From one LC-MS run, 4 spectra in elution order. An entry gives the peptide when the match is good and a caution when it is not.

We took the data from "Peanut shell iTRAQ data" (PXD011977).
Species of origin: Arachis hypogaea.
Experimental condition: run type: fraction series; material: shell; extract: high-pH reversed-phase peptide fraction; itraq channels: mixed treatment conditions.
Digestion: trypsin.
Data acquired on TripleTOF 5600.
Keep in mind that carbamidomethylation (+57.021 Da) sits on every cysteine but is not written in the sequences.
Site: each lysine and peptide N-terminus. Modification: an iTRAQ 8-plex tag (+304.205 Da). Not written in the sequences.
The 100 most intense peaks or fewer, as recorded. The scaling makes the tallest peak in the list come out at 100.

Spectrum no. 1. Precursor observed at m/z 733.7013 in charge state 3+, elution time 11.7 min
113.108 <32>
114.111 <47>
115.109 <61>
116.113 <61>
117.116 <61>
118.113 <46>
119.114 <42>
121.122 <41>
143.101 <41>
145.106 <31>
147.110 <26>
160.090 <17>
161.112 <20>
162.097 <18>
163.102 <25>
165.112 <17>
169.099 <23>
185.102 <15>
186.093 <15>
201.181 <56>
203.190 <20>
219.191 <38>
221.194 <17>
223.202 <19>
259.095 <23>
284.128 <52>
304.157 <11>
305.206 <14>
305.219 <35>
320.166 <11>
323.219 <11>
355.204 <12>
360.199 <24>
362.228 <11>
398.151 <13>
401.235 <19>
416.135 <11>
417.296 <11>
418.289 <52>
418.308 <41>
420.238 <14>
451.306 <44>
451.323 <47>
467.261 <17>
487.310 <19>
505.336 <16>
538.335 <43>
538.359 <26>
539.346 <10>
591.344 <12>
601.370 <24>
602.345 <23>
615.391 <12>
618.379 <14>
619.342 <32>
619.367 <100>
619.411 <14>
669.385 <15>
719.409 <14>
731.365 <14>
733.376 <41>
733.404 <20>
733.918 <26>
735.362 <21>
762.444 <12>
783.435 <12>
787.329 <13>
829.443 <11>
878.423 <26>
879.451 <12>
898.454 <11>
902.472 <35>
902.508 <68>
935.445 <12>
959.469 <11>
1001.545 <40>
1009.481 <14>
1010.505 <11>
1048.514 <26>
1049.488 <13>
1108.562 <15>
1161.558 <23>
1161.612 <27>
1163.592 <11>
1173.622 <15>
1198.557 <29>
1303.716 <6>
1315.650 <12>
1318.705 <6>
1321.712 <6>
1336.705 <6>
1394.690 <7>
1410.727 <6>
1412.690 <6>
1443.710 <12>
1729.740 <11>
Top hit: LSNPADVN(deam)GQDNMSK (confidence 0.90)
Share of listed intensity explained: 39% | Order taken from the database: P4-A5, N8-G9
Peak identities:
451.323 → y1
538.359 → y2
669.385 → y3
783.435 → y4
898.454 → y5
1198.557 → y8
1412.690 → y10
418.289 → b1
505.336 → b2
619.367 → b3
902.472 → b6
1001.545 → b7
1173.622 → b9
1009.481 → y6-NH3
487.310 → b2-H2O
601.370 → b3-H2O
602.345 → b3-NH3
416.135 → internal N(deam)GQD
113.108 → reporter
114.111 → reporter
115.109 → reporter
116.113 → reporter
117.116 → reporter
118.113 → reporter
119.114 → reporter
121.122 → reporter

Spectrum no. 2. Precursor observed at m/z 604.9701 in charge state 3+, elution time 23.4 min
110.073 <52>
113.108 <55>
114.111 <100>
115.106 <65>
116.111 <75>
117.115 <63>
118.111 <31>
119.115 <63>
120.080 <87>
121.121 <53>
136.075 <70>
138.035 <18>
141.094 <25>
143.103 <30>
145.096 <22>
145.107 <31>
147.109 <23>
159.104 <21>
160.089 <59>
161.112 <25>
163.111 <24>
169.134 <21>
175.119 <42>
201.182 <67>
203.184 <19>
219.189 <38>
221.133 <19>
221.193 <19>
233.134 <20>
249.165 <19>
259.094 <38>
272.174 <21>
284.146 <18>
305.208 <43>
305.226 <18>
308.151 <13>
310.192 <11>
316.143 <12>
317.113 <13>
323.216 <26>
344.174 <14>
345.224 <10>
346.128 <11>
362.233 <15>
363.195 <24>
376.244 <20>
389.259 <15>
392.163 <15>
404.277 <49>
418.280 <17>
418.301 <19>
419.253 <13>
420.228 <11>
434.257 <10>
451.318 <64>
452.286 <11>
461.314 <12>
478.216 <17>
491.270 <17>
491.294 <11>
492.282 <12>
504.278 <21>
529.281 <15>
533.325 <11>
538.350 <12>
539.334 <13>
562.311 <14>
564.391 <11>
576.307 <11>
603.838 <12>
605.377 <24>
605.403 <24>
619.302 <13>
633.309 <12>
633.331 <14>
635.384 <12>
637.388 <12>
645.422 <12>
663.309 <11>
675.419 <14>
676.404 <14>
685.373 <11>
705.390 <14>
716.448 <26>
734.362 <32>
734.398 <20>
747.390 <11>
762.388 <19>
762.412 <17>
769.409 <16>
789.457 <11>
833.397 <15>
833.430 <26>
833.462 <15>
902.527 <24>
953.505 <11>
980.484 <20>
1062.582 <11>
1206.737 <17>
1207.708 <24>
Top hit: VGN(deam)GEAFVTEDTLR (confidence 0.80)
Peak identities:
175.119 → y1
504.278 → y4
633.331 → y5
734.362 → y6
619.302 → y11(2+)
404.277 → b1
762.388 → b5
833.430 → b6
980.484 → b7
308.151 → y5-H2O(2+)
305.208 → intact tag
113.108 → reporter
114.111 → reporter
115.106 → reporter
116.111 → reporter
117.115 → reporter
118.111 → reporter
119.115 → reporter
121.121 → reporter

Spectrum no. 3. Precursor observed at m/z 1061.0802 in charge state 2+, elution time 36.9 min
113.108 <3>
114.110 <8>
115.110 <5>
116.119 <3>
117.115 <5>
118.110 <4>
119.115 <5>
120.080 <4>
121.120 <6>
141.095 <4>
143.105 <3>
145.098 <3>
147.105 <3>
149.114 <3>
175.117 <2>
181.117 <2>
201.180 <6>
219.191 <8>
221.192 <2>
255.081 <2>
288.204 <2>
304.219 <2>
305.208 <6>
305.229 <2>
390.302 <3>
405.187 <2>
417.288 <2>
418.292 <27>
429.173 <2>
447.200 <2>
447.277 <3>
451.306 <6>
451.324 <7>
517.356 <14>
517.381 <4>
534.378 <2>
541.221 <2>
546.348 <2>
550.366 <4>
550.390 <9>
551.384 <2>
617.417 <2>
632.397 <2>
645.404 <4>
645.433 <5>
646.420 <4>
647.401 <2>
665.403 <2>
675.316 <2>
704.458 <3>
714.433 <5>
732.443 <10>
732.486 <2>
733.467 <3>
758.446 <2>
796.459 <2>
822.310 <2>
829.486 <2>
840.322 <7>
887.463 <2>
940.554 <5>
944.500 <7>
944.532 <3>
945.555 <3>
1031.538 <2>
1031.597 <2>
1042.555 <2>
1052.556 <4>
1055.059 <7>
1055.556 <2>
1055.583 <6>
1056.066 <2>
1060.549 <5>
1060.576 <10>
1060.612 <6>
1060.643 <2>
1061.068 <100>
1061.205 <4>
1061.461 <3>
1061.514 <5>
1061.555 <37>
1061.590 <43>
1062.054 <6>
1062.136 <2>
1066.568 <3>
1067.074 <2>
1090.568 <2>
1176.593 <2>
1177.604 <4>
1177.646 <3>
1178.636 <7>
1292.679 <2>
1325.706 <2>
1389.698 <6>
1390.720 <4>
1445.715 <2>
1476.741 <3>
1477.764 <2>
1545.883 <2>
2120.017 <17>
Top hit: LVQSPN(deam)SFFMDVK (confidence 0.98)
Share of listed intensity explained: 28% | Order taken from the database: P5-N6, S7-F8
Peak identities:
451.324 → y1
550.390 → y2
665.403 → y3
796.459 → y4
1177.604 → y7
1389.698 → y9
1476.741 → y10
418.292 → b1
517.356 → b2
645.433 → b3
732.443 → b4
944.532 → b6
1178.636 → b8
1325.706 → b9
647.401 → y3-H2O
714.433 → b4-H2O
390.302 → a1
617.417 → a3
704.458 → a4
1052.556 → prec-NH3(2+)
113.108 → reporter
114.110 → reporter
115.110 → reporter
116.119 → reporter
117.115 → reporter
118.110 → reporter
119.115 → reporter
121.120 → reporter

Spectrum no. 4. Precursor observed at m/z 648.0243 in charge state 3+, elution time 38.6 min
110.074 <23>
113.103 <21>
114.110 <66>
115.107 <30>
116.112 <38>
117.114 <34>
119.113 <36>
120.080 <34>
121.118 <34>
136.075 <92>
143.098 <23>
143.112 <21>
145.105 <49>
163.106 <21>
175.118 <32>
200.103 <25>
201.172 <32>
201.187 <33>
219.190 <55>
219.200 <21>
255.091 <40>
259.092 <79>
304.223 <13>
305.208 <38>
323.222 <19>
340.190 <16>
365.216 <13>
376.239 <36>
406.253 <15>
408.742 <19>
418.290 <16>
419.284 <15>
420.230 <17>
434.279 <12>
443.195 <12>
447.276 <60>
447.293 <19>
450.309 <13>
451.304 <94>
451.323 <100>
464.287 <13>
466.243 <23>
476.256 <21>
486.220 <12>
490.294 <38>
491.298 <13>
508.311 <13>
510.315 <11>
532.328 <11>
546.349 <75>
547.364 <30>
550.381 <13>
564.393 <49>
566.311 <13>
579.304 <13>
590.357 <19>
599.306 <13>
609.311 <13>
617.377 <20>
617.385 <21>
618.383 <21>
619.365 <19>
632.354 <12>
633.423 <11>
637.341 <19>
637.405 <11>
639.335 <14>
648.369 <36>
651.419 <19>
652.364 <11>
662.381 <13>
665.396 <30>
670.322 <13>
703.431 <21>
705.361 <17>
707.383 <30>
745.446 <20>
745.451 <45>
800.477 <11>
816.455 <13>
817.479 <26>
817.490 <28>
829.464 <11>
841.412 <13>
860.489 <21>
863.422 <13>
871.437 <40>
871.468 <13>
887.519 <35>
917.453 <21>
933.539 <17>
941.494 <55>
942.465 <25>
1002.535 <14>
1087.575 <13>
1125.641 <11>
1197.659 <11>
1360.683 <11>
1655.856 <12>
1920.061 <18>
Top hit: AAVAQAALAYQ(deam)LYQR (confidence 0.50); AAVAQAALAYQLYQ(deam)R (confidence 0.25); AAVAQAALAYQLYQR isolated at M+1 (confidence 0.10)
Protein's organism: Arachis hypogaea
Peak identities for the first candidate:
175.118 → y1
466.243 → y3
871.437 → y6
942.465 → y7
599.306 → y10(2+)
447.293 → b2
546.349 → b3
617.385 → b4
745.451 → b5
887.519 → b7
419.284 → a2
136.075 → imm. Y
305.208 → intact tag
113.103 → reporter
114.110 → reporter
115.107 → reporter
116.112 → reporter
117.114 → reporter
119.113 → reporter
121.118 → reporter